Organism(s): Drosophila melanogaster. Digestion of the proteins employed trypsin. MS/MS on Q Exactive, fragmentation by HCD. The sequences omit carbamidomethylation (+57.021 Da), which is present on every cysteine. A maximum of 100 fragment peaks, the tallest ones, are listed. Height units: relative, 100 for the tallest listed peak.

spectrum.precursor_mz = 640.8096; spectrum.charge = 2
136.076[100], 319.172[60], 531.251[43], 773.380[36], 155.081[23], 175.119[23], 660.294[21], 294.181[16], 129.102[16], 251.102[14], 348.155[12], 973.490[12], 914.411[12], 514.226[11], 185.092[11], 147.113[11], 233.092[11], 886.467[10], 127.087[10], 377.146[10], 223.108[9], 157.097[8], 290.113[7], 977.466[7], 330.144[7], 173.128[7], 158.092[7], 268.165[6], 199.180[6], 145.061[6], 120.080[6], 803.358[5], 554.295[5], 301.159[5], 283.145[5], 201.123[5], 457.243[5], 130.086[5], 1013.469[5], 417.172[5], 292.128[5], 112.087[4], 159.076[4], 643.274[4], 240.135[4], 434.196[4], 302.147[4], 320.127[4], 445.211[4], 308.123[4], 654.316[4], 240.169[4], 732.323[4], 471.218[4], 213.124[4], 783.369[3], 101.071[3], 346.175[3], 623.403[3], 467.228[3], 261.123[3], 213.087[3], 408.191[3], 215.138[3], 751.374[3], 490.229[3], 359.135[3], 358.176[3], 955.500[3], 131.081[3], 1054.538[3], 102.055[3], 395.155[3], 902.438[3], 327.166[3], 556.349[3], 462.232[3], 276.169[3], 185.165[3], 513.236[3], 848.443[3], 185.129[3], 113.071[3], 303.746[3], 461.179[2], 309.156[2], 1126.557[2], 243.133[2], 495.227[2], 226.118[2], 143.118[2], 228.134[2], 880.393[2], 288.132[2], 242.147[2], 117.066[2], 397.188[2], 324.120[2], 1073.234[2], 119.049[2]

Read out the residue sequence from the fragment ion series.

Converting the precursor at m/z 640.8096 (2+) to neutral mass gives 1279.605 Da.

Take water plus a proton (19.018) as the start and read the y series from the C-terminus:
y1 175.119: +156.101 = R
y3 319.172: +144.053 = maybe G + S; order not shown
y4 434.196: +115.024 = D
y5 531.251: +97.055 = P
y6 660.294: +129.043 = E
y7 773.380: +113.086 = L/I
y8 886.467: +113.087 = L/I
y9 973.490: +87.023 = S
The last y ion falls 307.12 short of MH+, which corresponds to a stretch that the mass alone does not identify

From a start of one proton (1.007), the b ions read from the N-terminal end:
b2 145.061: +144.054 = maybe G + S; order not shown
b3 308.123: +163.062 = Y
b4 395.155: +87.032 = S

What the steps support is {144.054}YSLLEPD{144.053}R; they leave the rest open. L stands for leucine or isoleucine, which have the same mass.

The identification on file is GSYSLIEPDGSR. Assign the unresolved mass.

- GS: calculated 144.053, observed 144.054
- GS: calculated 144.053, observed 144.053
Peptide mass: 1279.604 Da (calculated).

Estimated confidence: 0.99
Ion assignments: y1 at 175.119; y3 at 319.172; y4 at 434.196; y5 at 531.251; y6 at 660.294; y7 at 773.380; y8 at 886.467; y9 at 973.490; b2 at 145.061; b3 at 308.123; b4 at 395.155; y1-NH3 at 158.092; y3-H2O at 301.159; y3-NH3 at 302.147; y4-NH3 at 417.172; y5-H2O at 513.236; y5-NH3 at 514.226; y6-NH3 at 643.274; b3-H2O at 290.113; b4-H2O at 377.146; b5-H2O at 490.229; a2 at 117.066; int. SL-CO at 173.128; int. PD-CO at 185.092; int. SL at 201.123; int. PD at 213.087; int. IE-CO at 215.138; int. SY-CO at 223.108; int. SY-H2O at 233.092; int. IE at 243.133; int. SY at 251.102; immonium E at 102.055; immonium R-NH3 at 112.087; immonium Y at 136.076